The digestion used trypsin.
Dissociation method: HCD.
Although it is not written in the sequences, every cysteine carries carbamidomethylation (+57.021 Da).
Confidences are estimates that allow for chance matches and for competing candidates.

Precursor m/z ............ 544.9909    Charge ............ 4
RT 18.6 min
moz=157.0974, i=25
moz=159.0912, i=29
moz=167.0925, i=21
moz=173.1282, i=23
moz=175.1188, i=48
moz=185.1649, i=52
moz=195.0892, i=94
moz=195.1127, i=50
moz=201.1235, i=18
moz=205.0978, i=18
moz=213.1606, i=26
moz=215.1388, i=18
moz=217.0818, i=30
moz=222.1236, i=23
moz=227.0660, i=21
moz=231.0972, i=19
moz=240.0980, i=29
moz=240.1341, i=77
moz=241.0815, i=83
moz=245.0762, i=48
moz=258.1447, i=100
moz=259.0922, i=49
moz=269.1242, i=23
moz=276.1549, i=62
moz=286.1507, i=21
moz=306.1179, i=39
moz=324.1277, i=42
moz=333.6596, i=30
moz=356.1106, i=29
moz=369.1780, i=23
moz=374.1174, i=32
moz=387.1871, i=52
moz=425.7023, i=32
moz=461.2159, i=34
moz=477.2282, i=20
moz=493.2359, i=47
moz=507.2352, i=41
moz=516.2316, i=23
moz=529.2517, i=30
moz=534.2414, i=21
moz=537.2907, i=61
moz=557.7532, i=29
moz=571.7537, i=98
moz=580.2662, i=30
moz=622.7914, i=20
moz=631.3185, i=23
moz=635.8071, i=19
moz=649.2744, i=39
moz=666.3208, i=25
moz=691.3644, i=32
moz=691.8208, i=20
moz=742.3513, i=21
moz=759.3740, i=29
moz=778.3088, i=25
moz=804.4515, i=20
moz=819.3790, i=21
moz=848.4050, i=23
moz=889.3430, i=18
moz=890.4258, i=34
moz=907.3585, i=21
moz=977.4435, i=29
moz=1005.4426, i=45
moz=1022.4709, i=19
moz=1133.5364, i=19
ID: HGEWRPSYEKEEDEEEK, probability 0.99
Molecular formula: C93H133N25O36
Error: -0.0 ppm
Bond coverage: 11 of 16
Measured neutral mass: 2175.934 Da
Order not fixed by the main ion series: H1-G2, W4-R5, P6-S7, E16-K17
Peak annotations: immonium W 159.0912, a(2) 167.0925, b(2) 195.0892, y(2)-H2O 258.1447, y(2) 276.1549, b(3)-H2O 306.1179, b(3) 324.1277, b(5)(2+) 333.6596, int. EED-H2O 356.1106, int. EED 374.1174, y(3)-H2O 387.1871, b(7)(2+) 425.7023, b(8)(2+) 507.2352, y(4)-H2O 516.2316, int. GEWR 529.2517, y(4) 534.2414, b(9)(2+) 571.7537, b(10)(2+) 635.8071, y(5) 649.2744, b(5) 666.3208, b(11)-NH3(2+) 691.8208, y(6) 778.3088, y(7)-H2O 889.3430, y(7) 907.3585